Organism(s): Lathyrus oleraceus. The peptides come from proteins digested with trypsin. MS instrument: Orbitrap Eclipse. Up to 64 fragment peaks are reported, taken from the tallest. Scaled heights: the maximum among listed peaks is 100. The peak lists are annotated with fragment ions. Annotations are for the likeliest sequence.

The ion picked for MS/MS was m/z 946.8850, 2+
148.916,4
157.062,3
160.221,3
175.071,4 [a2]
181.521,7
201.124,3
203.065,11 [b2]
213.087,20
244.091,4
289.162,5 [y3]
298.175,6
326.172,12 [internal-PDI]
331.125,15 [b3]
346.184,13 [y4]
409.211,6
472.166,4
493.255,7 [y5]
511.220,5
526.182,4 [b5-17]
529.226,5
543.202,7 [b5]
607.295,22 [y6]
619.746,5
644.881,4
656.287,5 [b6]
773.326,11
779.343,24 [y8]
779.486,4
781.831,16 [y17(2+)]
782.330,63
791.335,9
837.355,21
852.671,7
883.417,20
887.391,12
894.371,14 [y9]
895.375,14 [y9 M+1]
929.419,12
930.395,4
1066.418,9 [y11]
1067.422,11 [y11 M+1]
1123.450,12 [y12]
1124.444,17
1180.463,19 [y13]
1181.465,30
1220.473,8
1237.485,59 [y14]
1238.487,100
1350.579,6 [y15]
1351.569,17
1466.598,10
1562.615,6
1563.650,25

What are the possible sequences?
1) SDQPDIGGGGDDGDNFGGGR | 0.99

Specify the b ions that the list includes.
b2, b3, b5 and b6.

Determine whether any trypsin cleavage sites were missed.
Missed sites: 0.